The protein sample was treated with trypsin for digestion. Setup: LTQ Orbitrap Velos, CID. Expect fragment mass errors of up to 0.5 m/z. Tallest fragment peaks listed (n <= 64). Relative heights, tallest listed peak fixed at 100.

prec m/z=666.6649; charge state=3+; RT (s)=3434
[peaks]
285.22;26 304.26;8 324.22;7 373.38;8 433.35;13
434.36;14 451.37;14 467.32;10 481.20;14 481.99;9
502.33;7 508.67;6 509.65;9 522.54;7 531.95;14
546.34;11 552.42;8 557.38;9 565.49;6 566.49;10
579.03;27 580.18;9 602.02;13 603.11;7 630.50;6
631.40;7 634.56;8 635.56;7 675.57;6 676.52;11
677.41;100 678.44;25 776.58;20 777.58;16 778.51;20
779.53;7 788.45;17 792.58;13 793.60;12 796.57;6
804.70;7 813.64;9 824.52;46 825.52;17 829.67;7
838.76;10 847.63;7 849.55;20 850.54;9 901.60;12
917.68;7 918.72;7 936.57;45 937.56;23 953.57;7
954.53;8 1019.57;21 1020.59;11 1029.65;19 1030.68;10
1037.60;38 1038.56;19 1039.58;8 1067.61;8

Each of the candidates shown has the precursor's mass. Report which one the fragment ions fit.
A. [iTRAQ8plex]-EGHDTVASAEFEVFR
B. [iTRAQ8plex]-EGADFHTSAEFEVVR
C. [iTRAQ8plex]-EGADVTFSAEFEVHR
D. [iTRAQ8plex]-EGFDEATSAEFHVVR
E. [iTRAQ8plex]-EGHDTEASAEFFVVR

B, namely [iTRAQ8plex]-EGADFHTSAEFEVVR. Looking at matched b and y ions, we get 2 for A, 13 for B, 3 for C, 4 for D and 8 for E.

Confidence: near certain, 99%
Explained peaks: 677.41: b4+, 824.52: b5+, 936.57: y8+, 1037.60: y9+, 579.03: y10-H2O++, 678.44: b4+ 13C, 937.56: y8+ 13C, 1019.57: y9-H2O+, 849.55: y7+, 778.51: y6+, 1038.56: y9+ 13C, 825.52: b5+ 13C, 531.95: b7++, 434.36: b1+, 602.02: b9-H2O++, 1020.59: y9-H2O+ 13C, 566.49: b8-H2O++, 813.64: b12++, 850.54: y7+ 13C, 373.38: y3+, 779.53: y6+ 13C, 502.33: y4+, 631.40: y5-H2O+, 675.57: b10++, 796.57: a5+